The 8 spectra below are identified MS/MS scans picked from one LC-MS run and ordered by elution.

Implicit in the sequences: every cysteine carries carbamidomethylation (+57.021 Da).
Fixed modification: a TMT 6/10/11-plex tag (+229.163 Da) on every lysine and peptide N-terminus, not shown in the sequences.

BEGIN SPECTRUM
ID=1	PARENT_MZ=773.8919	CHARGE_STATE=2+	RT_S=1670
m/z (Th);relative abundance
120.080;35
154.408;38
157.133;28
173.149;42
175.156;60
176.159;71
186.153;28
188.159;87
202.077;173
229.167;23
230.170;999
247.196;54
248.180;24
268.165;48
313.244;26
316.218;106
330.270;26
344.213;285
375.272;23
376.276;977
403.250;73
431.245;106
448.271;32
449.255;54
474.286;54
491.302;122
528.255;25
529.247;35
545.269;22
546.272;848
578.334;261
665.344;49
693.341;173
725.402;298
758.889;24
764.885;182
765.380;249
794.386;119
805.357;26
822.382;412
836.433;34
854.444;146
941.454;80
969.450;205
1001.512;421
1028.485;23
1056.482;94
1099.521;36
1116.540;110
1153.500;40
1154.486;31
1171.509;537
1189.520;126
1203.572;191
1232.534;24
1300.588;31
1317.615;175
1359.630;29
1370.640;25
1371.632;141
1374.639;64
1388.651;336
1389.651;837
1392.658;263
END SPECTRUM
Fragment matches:
- y1, 376.276
- y2, 491.302
- y3, 578.334
- y4, 725.402
- y5, 854.444
- y6, 1001.512
- y7, 1116.540
- y8, 1203.572
- b1, 344.213
- b2, 431.245
- b3, 546.272
- b4, 693.341
- b5, 822.382
- b6, 969.450
- b7, 1056.482
- b8, 1171.509
- y5-H2O, 836.433
- y7-NH3, 1099.521
- b3-NH3, 529.247
- b5-NH3, 805.357
- b8-H2O, 1153.500
- b8-NH3, 1154.486
- a1, 316.218
- a2, 403.250
- a4, 665.344
- a5, 794.386
- a6, 941.454
- a7, 1028.485
- p-H2O++, 764.885
- p-NH3++, 765.380
- immonium F, 120.080
- whole tag, 230.170
Best hit: NSDFEFSDK
Assignment confidence: 0.99
Other contenders: none

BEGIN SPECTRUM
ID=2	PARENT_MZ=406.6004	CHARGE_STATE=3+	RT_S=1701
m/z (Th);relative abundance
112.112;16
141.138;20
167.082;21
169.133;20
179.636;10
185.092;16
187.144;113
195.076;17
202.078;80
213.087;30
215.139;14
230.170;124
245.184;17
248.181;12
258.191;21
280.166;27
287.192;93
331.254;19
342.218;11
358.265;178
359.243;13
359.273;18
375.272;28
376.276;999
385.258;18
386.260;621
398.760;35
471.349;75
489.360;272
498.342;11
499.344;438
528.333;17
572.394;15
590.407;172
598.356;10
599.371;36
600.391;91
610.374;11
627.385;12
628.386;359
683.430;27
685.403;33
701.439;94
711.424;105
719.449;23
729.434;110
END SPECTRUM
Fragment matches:
- y1, 376.276
- y2, 489.360
- y2++, 245.184
- y3, 590.407
- y4, 719.449
- b1, 287.192
- b2, 386.260
- b3, 499.344
- b4, 628.386
- b5, 729.434
- y3-H2O, 572.394
- y4-H2O, 701.439
- b4-H2O, 610.374
- b5-H2O, 711.424
- a2, 358.265
- a3, 471.349
- a4, 600.391
- int(TI-CO), 187.144
- int(TI), 215.139
- whole tag, 230.170
Best hit: GVIETIK
Assignment confidence: 0.90
Other contenders: none

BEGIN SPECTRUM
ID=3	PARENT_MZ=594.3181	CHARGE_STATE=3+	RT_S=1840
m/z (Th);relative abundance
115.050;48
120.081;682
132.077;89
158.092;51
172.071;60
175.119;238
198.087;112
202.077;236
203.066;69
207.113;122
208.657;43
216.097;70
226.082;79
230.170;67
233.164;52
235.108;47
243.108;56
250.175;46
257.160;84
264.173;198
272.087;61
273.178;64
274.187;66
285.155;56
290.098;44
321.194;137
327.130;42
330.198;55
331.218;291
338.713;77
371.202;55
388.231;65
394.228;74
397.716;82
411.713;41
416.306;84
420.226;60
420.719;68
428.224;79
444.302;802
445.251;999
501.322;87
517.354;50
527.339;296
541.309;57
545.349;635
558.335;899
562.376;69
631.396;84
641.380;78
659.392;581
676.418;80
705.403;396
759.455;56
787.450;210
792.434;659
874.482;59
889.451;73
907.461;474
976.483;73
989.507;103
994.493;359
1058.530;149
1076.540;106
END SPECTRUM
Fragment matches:
- y1, 175.119
- y2, 274.187
- y3, 388.231
- y4, 445.251
- y5, 558.335
- y6, 705.403
- y7, 792.434
- y8, 907.461
- y9, 994.493
- b1, 331.218
- b2, 444.302
- b3, 545.349
- b4, 659.392
- b5, 787.450
- b6, 874.482
- b7, 989.507
- b8, 1076.540
- y1-NH3, 158.092
- y2-NH3, 257.160
- y3-NH3, 371.202
- y4-NH3, 428.224
- y5-NH3, 541.309
- y8-H2O, 889.451
- y9-H2O, 976.483
- b3-H2O, 527.339
- b4-H2O, 641.380
- b8-H2O, 1058.530
- a2, 416.306
- a3, 517.354
- a4, 631.396
- a5, 759.455
- int(GN), 172.071
- int(TN-H2O), 198.087
- int(SD), 203.066
- int(SF-CO), 207.113
- int(TN), 216.097
- int(SF), 235.108
- int(NQ), 243.108
- int(SDS-H2O), 272.087
- int(LGN), 285.155
- int(SDS), 290.098
- immonium F, 120.081
- whole tag, 230.170
Best hit: TLTNQSDSFLGNVR
Assignment confidence: 0.99
Other contenders: none

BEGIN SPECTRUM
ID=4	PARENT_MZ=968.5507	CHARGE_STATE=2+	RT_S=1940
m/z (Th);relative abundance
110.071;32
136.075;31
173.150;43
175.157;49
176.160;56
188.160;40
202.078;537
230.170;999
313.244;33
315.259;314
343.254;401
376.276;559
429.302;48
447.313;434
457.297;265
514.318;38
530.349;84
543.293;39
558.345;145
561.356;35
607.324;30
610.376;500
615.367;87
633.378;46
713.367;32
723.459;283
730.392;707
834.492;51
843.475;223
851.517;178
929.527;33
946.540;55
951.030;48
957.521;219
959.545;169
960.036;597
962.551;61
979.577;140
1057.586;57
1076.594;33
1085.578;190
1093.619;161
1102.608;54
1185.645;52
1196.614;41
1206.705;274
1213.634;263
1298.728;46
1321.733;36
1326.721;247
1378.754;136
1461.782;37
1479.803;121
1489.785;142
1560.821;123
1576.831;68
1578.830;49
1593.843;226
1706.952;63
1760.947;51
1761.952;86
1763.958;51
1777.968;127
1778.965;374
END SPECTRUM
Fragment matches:
- y1, 376.276
- y2, 447.313
- y3, 610.376
- y4, 723.459
- y5, 851.517
- y6, 979.577
- y7, 1093.619
- y8, 1206.705
- y9, 1321.733
- y10, 1378.754
- y11, 1479.803
- y12, 1593.843
- b1, 343.254
- b2, 457.297
- b3, 558.345
- b4, 615.367
- b5, 730.392
- b6, 843.475
- b7, 957.521
- b8, 1085.578
- b9, 1213.634
- b10, 1326.721
- b11, 1489.785
- b12, 1560.821
- y5-NH3, 834.492
- y6-NH3, 962.551
- y7-NH3, 1076.594
- y11-H2O, 1461.782
- b5-NH3, 713.367
- b9-NH3, 1196.614
- a1, 315.259
- a2, 429.302
- a3, 530.349
- a7, 929.527
- a8, 1057.586
- a9, 1185.645
- a10, 1298.728
- p-H2O++, 959.545
- p-NH3++, 960.036
- immonium Y, 136.075
- whole tag, 230.170
Best hit: INTGDLNQQLYAK
Assignment confidence: 0.99
Other contenders: none

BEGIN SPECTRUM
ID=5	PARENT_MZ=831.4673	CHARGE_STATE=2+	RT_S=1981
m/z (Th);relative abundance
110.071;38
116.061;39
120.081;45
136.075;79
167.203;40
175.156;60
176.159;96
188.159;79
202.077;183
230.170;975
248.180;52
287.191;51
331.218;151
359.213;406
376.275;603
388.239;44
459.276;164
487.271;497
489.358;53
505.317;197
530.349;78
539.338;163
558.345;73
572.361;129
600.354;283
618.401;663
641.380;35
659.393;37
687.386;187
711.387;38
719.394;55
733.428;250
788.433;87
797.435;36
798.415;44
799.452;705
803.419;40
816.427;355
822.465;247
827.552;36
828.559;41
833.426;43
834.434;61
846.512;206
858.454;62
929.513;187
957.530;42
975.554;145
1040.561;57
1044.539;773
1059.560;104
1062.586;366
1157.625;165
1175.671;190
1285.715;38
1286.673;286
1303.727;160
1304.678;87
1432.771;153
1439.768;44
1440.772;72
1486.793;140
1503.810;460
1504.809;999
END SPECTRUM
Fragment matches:
- y1, 376.275
- y2, 505.317
- y3, 618.401
- y4, 733.428
- y5, 846.512
- y6, 975.554
- y7, 1062.586
- y8, 1175.671
- y9, 1303.727
- b1, 359.213
- b2, 487.271
- b3, 600.354
- b4, 687.386
- b5, 816.427
- b6, 929.513
- b7, 1044.539
- b8, 1157.625
- b9, 1286.673
- y9-H2O, 1285.715
- b5-H2O, 798.415
- a1, 331.218
- a2, 459.276
- a3, 572.361
- a4, 659.393
- a5, 788.433
- p-H2O++, 822.465
- whole tag, 230.170
Best hit: EQLSELDLEK
Assignment confidence: 0.90
Other contenders: none

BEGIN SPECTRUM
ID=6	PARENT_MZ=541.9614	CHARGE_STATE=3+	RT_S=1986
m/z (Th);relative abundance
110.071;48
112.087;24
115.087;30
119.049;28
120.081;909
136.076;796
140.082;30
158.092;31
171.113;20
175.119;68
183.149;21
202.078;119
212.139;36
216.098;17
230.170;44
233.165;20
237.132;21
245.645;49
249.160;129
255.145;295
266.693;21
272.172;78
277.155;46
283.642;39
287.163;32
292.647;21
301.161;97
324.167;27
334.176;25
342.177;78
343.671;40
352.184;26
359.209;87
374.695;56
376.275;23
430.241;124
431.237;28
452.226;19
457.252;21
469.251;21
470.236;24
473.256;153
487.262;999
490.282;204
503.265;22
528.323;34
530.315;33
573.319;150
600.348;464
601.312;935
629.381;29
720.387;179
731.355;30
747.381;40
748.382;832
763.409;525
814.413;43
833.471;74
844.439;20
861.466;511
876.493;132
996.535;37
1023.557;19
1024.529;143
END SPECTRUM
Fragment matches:
- y1, 175.119
- y2, 272.172
- y4, 430.241
- y5, 487.262
- y6, 600.348
- y7, 763.409
- y8, 876.493
- y9, 1023.557
- b1, 359.209
- b2, 473.256
- b3, 601.312
- b4, 748.382
- b5, 861.466
- b6, 1024.529
- y1-NH3, 158.092
- y2-NH3, 255.145
- y3-NH3, 342.177
- y5-H2O, 469.251
- y5-NH3, 470.236
- b4-NH3, 731.355
- b5-NH3, 844.439
- a3, 573.319
- a4, 720.387
- a5, 833.471
- a6, 996.535
- int(LG), 171.113
- int(GAS), 216.098
- int(LY-CO), 249.160
- int(LY), 277.155
- int(YLG), 334.176
- immonium R-NH3, 112.087
- immonium F, 120.081
- immonium Y, 136.076
- whole tag, 230.170
Best hit: ENQFLYLGASPR
Assignment confidence: 0.99
Other contenders: none

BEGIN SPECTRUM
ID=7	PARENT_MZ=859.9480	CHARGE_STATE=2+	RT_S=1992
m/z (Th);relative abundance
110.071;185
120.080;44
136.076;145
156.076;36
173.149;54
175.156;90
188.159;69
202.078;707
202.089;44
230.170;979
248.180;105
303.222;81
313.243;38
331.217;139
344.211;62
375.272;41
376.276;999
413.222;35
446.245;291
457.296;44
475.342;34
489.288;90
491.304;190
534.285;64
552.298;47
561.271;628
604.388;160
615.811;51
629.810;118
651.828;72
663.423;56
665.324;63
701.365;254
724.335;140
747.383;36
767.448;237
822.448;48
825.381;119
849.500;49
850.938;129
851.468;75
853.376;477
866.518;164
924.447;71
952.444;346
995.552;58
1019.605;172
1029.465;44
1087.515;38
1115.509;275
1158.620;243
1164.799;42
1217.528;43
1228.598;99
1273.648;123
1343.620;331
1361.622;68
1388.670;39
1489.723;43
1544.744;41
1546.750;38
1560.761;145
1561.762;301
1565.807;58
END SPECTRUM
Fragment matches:
- y1, 376.276
- y2, 491.304
- y3, 604.388
- y4, 767.448
- y5, 866.518
- y6, 995.552
- y7, 1158.620
- y8, 1273.648
- y9, 1388.670
- b1, 331.217
- b2, 446.245
- b3, 561.271
- b4, 724.335
- b5, 853.376
- b6, 952.444
- b7, 1115.509
- b8, 1228.598
- b9, 1343.620
- y5-NH3, 849.500
- a1, 303.222
- a5, 825.381
- a6, 924.447
- a7, 1087.515
- p-H2O++, 850.938
- immonium Y, 136.076
- whole tag, 230.170
Best hit: TDDYEVYLDK
Assignment confidence: 0.99
Other contenders: none

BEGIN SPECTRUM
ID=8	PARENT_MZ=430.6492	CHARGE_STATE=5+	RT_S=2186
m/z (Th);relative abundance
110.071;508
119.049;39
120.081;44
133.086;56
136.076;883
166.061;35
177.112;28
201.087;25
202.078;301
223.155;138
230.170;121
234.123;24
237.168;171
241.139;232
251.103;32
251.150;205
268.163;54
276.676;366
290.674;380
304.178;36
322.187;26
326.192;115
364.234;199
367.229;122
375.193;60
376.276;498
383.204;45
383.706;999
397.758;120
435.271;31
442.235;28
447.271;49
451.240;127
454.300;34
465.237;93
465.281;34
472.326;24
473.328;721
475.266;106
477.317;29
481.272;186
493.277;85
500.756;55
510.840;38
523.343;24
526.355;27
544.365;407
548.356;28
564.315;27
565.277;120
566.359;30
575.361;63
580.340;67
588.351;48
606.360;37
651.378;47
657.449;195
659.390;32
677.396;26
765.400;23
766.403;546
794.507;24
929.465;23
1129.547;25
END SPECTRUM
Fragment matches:
- y1, 376.276
- y2, 473.328
- y2++, 237.168
- y3, 544.365
- y4, 657.449
- y5, 794.507
- y5++, 397.758
- y6++, 454.300
- y7++, 510.840
- y8++, 575.361
- b1, 367.229
- b2, 481.272
- b2++, 241.139
- b3, 580.340
- b3++, 290.674
- b4, 651.378
- b4++, 326.192
- b5, 766.403
- b5++, 383.706
- b6, 929.465
- b6++, 465.237
- b7++, 500.756
- b8, 1129.547
- b8++, 565.277
- y3-H2O, 526.355
- y8-H2O++, 566.359
- b5-NH3++, 375.193
- int(AE), 201.087
- int(LH-CO), 223.155
- int(LH), 251.150
- int(HIA), 322.187
- int(LLH), 364.234
- int(LHIA), 435.271
- int(LLHI), 477.317
- int(ELLH), 493.277
- immonium H, 110.071
- immonium Y, 136.076
- whole tag, 230.170
Best hit: HNVADYAELLHIAPK
Assignment confidence: 0.99
Other contenders: none

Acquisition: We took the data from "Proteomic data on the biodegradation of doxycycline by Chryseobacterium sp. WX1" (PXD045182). The analysed material came from Chryseobacterium sp. P567. Conditions of this sample: strain: WX1; material: cells; time: 24 h; medium: doxycycline degradation medium. The digesting enzyme was trypsin. Instrument: Orbitrap Exploris 480, HCD.